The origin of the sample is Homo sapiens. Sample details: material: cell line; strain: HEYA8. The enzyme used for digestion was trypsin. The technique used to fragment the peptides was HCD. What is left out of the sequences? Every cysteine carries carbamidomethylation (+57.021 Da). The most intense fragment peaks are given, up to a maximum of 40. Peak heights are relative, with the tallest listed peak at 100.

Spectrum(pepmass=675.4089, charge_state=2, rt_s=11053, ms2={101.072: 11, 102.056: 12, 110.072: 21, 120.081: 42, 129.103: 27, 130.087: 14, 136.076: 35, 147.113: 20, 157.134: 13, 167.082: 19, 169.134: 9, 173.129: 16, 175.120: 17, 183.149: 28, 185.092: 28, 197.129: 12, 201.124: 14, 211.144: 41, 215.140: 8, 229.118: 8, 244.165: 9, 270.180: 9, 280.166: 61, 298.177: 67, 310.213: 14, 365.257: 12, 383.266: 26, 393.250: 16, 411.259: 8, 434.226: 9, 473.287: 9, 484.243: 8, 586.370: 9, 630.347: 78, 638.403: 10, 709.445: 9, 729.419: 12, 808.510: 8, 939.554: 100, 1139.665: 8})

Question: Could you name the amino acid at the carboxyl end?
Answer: K, lysine.

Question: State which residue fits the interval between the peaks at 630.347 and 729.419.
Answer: Gap: 99.072 | Match: valine (V) | Residue mass: 99.068

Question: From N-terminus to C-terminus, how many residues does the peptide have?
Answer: 13 amino acid residues.

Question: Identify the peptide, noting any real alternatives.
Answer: LPSIPLVPVSAQ[Deamidated]K
Assignment confidence: firm

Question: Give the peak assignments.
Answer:
- 147.113: y1+
- 434.226: y4+
- 630.347: y6+
- 729.419: y7+
- 939.554: y9+
- 1139.665: y11+
- 211.144: b2+
- 298.177: b3+
- 411.259: b4+
- 129.103: y1-H2O+
- 130.087: y1-NH3+
- 280.166: b3-H2O+
- 393.250: b4-H2O+
- 183.149: a2+
- 270.180: a3+
- 383.266: a4+
- 167.082: int PS-H2O
- 169.134: int VP-CO
- 173.129: int SI-CO
- 185.092: int PS
- 197.129: int VP
- 201.124: int SI
- 310.213: int PLV
- 484.243: int PVSAQ[Deamidated]

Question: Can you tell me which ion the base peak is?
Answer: m/z 939.554 is identified as y9+, representing the last 9 residues (PLVPVSAQK), charge 1+.

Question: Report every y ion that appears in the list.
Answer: y1, y4, y6, y7, y9 and y11.

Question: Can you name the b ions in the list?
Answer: b2, b3 and b4.

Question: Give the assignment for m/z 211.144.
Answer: The peak at m/z 211.144 belongs to b2+, i.e. the first 2 residues (LP), charge 1+.